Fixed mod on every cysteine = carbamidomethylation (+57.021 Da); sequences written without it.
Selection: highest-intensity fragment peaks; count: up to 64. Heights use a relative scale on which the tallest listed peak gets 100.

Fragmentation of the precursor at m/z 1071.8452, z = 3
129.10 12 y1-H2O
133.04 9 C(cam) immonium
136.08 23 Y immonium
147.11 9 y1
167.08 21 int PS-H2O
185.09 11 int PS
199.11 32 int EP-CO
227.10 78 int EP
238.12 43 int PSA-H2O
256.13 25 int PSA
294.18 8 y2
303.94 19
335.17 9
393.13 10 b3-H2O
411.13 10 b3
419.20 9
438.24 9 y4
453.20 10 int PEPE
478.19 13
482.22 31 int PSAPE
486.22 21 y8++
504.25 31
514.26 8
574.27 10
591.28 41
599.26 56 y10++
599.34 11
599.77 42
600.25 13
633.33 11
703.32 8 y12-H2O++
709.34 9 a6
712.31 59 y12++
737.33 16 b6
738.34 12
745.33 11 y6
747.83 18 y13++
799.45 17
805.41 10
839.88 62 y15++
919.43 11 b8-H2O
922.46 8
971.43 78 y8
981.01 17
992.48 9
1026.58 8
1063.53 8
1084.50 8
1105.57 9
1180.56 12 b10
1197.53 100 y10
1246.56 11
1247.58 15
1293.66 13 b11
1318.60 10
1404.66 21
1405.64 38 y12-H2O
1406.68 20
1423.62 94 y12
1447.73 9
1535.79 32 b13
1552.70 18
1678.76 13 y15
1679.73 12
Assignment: YSCVNLSIKDILEPSAPEPEPECFGSFK
How sure: 0.90
Runners-up: none
Modifications: only the fixed ones; Explained intensity: 69%; Cleavages seen: 13 of 27; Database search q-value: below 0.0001; From protein: Gasdermin-D (Gsdmd, Q9D8T2); Protein positions: 55-82; Order not fixed by the main ion series: Y1-C3, V4-L6, S7-D10, L12-E13, P14-S15, P17-E18, P19-E20, P21-E22, C23-F24, G25-S26
Likely interfering peptide: AAGYDLFSAYDYTISPMEK, 2+, precursor 1071.49. Ions: b5 478.19, y4 504.25, b6 591.28, y7 805.41, y10 1246.56

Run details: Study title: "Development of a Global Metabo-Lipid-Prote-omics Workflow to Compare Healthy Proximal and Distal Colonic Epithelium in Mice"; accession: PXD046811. The sample was sourced from Mus musculus. Conditions of this sample: genotype: wild type; health: healthy. The peptides come from proteins digested with trypsin. Measured on Q Exactive HF-X (HCD).